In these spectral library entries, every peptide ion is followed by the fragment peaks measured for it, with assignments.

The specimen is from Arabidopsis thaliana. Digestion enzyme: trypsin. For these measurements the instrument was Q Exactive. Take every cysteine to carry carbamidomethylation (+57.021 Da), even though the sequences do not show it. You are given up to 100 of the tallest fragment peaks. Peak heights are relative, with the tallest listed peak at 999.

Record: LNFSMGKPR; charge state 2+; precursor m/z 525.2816
84.081 36 imm(K-NH3)
85.011 46
86.097 999 imm(L/I)
92.017 66
102.055 37
103.022 34
104.053 56 imm(M)
116.017 134
120.081 301 imm(F)
129.102 233
136.076 157
144.047 55
158.027 155
160.043 49
162.059 133
175.120 125 y1
178.053 286
183.113 225
186.123 56 int. GK
200.139 69 a2
207.113 53 int. FS-CO
207.391 36
210.025 567
211.108 180 b2-NH3
228.134 707 b2
234.124 65
235.107 45 int. FS
236.042 40
272.171 175 y2
312.039 44
314.035 53
331.140 38
338.182 128 y6(2+)
375.199 61 b3
411.717 245 y7(2+)
445.204 45 b4-NH3
457.286 349 y4
468.739 163 y8(2+)
588.331 316 y5
675.360 747 y6
676.355 58
822.428 634 y7
936.462 142 y8
Estimated probability: 99%

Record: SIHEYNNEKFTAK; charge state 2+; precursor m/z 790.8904
110.071 512 imm(H)
115.151 118
129.102 178 y1-H2O
178.053 243
210.026 255
218.150 159 y2
260.040 196
267.109 189 int. HE
319.197 158 y3
329.193 192
338.181 649 b3
370.793 134
413.166 223
467.223 261 b4
690.831 900 y11(2+)
781.879 140 prec-H2O(2+)
877.441 223
951.483 193 y8
964.472 222
1051.493 999
1114.551 495 y9
1150.558 172
Estimated probability: 99%